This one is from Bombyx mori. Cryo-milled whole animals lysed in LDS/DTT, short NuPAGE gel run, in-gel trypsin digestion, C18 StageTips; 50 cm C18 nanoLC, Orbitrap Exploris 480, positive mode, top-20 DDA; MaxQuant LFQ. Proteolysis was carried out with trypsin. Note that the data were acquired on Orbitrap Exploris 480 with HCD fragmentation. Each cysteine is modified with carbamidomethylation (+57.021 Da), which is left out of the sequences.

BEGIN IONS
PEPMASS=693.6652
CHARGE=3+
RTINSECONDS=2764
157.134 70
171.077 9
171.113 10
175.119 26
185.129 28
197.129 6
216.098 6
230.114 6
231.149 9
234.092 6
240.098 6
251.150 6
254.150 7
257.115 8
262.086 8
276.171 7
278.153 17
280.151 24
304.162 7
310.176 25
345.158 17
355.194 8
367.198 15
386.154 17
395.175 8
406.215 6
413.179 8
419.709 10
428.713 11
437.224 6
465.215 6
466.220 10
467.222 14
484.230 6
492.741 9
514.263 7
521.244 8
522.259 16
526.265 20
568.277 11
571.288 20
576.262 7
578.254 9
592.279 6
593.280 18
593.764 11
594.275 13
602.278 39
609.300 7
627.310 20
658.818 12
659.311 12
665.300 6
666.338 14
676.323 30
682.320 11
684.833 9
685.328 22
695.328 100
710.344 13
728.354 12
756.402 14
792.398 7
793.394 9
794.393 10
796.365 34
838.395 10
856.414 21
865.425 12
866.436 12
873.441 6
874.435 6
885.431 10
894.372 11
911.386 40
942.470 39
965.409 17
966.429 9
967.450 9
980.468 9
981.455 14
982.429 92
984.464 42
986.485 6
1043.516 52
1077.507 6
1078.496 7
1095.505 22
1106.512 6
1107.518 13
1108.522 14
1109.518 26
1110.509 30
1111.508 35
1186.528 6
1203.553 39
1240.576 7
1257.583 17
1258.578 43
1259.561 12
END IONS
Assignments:
- 175.119: y1 +R
- 304.162: y2 +E
- 467.222: y3 +Y
- 568.277: y4 +T
- 682.320: y5 +N
- 796.365: y6 +N
- 911.386: y7 +D
- 982.429: y8 +A
- 1095.505: y9 +I
- 676.323: y11++ +QQ
- 413.179: b4
- 526.265: b5 +L
- 627.310: b6 +T
- 728.354: b7 +T
- 856.414: b8 +Q
- 428.713: b8++
- 984.464: b9 +Q
- 492.741: b9++
- 665.300: y5-NH3
- 894.372: y7-NH3
- 965.409: y8-NH3
- 1077.507: y9-H2O
- 1078.496: y9-NH3
- 171.077: b2-H2O
- 395.175: b4-H2O
- 609.300: b6-H2O
- 710.344: b7-H2O
- 838.395: b8-H2O
- 419.709: b8-H2O++
- 967.450: b9-NH3
- 484.230: b9-NH3++
Candidates, best first:
1. STSHLTTQQIADNNTYER	confident, 99%
Mods: none; Elemental formula: C85H135N27O34; Monoisotopic mass: 2077.9665 Da; Intensity explained: 33%; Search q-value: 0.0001; From protein: Phosphatidylinositol-3-phosphatase SAC1 (A0A8R2R6M3); Residues: 107-124; Protein's organism: Bombyx mori